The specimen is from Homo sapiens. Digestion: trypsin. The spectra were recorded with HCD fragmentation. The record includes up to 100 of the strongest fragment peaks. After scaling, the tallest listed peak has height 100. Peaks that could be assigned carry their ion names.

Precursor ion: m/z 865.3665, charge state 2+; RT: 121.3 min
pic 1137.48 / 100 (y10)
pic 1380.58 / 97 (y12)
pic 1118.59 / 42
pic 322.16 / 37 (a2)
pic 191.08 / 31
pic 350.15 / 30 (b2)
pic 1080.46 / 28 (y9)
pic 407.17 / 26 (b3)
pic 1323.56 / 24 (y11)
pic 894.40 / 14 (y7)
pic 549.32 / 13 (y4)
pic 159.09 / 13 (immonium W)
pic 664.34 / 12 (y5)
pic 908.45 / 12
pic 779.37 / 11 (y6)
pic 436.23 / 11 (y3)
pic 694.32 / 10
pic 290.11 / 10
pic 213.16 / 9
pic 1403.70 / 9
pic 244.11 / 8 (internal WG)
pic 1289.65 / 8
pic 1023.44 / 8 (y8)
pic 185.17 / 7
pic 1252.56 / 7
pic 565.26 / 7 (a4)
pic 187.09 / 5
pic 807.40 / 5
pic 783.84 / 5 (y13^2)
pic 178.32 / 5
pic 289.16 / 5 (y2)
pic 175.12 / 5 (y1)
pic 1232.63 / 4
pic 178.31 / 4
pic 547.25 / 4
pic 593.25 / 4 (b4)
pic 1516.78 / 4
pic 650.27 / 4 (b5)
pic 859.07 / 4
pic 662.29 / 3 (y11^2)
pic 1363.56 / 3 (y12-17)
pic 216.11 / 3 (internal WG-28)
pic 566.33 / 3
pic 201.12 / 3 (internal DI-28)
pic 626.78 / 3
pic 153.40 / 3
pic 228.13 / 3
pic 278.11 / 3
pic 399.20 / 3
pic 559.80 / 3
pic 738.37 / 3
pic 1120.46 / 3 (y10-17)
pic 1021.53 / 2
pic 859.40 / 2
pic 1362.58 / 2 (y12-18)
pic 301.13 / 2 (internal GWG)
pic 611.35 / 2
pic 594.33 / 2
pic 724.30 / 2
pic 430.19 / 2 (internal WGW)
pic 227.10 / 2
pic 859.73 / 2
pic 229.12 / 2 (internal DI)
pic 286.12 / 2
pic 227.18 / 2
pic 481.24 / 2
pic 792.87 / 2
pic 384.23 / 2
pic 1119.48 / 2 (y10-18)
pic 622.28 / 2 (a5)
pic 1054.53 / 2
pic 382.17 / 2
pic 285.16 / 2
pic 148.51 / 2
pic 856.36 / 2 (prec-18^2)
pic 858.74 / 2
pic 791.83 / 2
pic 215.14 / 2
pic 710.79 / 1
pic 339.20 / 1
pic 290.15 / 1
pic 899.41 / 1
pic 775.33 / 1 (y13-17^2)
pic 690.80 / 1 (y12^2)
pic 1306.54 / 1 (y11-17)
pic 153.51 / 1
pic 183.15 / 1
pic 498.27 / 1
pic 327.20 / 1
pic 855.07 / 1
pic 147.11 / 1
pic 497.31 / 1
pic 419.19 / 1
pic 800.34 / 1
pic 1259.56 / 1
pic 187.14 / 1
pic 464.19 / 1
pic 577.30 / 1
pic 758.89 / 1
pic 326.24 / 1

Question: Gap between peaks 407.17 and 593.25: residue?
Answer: A residue mass of 186.08, that of tryptophan (W), matches the observed gap of 186.08.

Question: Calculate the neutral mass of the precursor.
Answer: Subtract 1.00728 from the m/z and multiply the result by 2: 1728.718 Da.

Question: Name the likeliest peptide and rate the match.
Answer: YWGWGGEDDDIFNR
Assignment confidence: almost certain

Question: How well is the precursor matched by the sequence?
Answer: m/z (calc) = 865.3657; error = +0.9 ppm.

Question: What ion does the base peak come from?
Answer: m/z 1137.48 is identified as y10, representing the last 10 residues (GGEDDDIFNR), charge 1+.